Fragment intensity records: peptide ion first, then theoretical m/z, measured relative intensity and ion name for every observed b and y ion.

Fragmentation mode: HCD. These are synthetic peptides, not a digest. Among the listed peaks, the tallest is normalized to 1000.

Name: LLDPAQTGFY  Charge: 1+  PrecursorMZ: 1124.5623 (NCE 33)
-----
943.488 [170] = b9;
898.394 [70] = y8;
796.420 [220] = b8;
783.367 [1000] = y7;
739.398 [400] = b7;
686.314 [40] = y6;
638.351 [650] = b6;
615.277 [310] = y5;
510.292 [480] = b5;
487.219 [200] = y4;
439.255 [200] = b4;
386.171 [90] = y3;
342.202 [690] = b3;
329.150 [230] = y2;
227.175 [140] = b2;
182.081 [70] = y1
-----

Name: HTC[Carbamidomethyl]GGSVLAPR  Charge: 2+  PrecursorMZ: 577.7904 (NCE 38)
-----
1017.515 [800] = y10;
916.467 [1000] = y9;
883.409 [30] = b9;
756.436 [510] = y8;
699.415 [110] = y7;
555.361 [50] = y5;
456.293 [120] = y4;
343.209 [130] = y3;
272.172 [180] = y2;
239.114 [580] = b2;
175.119 [190] = y1
-----

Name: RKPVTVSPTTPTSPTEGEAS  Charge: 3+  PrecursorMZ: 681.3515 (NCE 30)
-----
1352.753 [70] = b13;
1265.721 [30] = b12;
1067.621 [250] = b10;
975.427 [100] = y10;
969.002 [100] = b19++;
966.573 [30] = b9;
933.484 [970] = b18++;
868.963 [720] = b17++;
840.452 [500] = b16++;
777.326 [30] = y8;
775.930 [420] = b15++;
768.473 [130] = b7;
725.407 [60] = b14++;
690.294 [190] = y7;
681.441 [50] = b6;
676.880 [1000] = b13++;
633.364 [360] = b12++;
582.840 [40] = b11++;
582.372 [80] = b5;
534.314 [580] = b10++;
492.194 [40] = y5;
483.790 [110] = b9++;
384.740 [20] = b7++;
363.151 [50] = y4;
341.224 [20] = b6++;
306.130 [30] = y3;
177.087 [660] = y2;
106.050 [270] = y1
-----

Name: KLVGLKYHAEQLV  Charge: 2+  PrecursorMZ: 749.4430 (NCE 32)
-----
1369.784 [50] = y12;
1267.716 [70] = b11;
1256.700 [200] = y11;
1157.631 [210] = y10;
1139.657 [360] = b10;
1010.615 [170] = b9;
987.526 [100] = y8;
939.577 [160] = b8;
859.431 [90] = y7;
802.519 [80] = b7;
696.367 [140] = y6;
690.904 [470] = b12++;
685.396 [70] = y12++;
639.455 [100] = b6;
634.362 [1000] = b11++;
628.854 [70] = y11++;
570.332 [420] = b10++;
511.360 [210] = b5;
505.811 [90] = b9++;
470.292 [30] = b8++;
398.276 [60] = b4;
359.229 [70] = y3;
341.255 [190] = b3;
242.186 [180] = b2;
231.170 [110] = y2;
118.086 [70] = y1
-----

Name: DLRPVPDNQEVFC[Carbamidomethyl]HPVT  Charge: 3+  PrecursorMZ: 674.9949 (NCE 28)
-----
1263.633 [20] = b11;
1164.564 [80] = b10;
1116.514 [20] = y9;
1035.522 [60] = b9;
988.456 [150] = y8;
952.460 [30] = b16++;
907.463 [130] = b8;
859.413 [330] = y7;
854.399 [20] = b14++;
793.420 [210] = b7;
760.345 [450] = y6;
721.822 [60] = y12++;
705.854 [10] = b12++;
678.393 [20] = b6;
632.320 [60] = b11++;
613.276 [190] = y5;
582.786 [220] = b10++;
581.341 [1000] = b5;
558.761 [30] = y9++;
518.265 [270] = b9++;
454.235 [150] = b8++;
453.246 [130] = y4;
430.210 [40] = y7++;
385.219 [190] = b3;
380.676 [60] = y6++;
339.700 [10] = b6++;
316.187 [120] = y3;
229.118 [40] = b2;
120.066 [100] = y1;
110.071 [40] = imm(H)
-----

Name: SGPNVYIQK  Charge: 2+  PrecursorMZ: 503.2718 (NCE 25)
-----
861.483 [40] = y7;
859.431 [30] = b8;
764.430 [100] = y6;
731.372 [30] = b7;
650.387 [140] = y5;
618.288 [40] = b6;
551.319 [350] = y4;
459.756 [110] = y8++;
455.225 [90] = b5;
431.245 [1000] = y7++;
388.255 [80] = y3;
356.156 [40] = b4;
275.171 [110] = y2;
147.113 [110] = y1;
145.061 [30] = b2
-----

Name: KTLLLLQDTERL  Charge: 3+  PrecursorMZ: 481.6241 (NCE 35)
-----
874.463 [80] = y7;
761.379 [600] = y6;
682.486 [200] = b6;
633.320 [980] = y5;
569.402 [1000] = b5;
518.293 [560] = y4;
456.318 [410] = b4;
417.246 [190] = y3;
381.193 [30] = y6++;
343.234 [110] = b3;
288.203 [160] = y2;
259.650 [40] = y4++;
230.150 [40] = b2;
132.102 [70] = y1
-----

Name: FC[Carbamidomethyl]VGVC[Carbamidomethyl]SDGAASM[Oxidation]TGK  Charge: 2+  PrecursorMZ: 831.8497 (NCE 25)
-----
1355.593 [440] = y14;
1256.525 [820] = y13;
1199.503 [160] = y12;
1124.450 [40] = b11;
1100.435 [1000] = y11;
1053.413 [50] = b10;
940.404 [330] = y10;
925.354 [60] = b8;
853.372 [150] = y9;
810.327 [20] = b7;
758.315 [140] = y15++;
738.345 [180] = y8;
723.295 [70] = b6;
681.324 [40] = y7;
678.300 [430] = y14++;
610.286 [140] = y6;
563.265 [230] = b5;
550.721 [50] = y11++;
539.249 [120] = y5;
464.196 [210] = b4;
452.217 [60] = y4;
407.175 [250] = b3;
308.106 [640] = b2;
305.182 [80] = y3;
204.134 [60] = y2
-----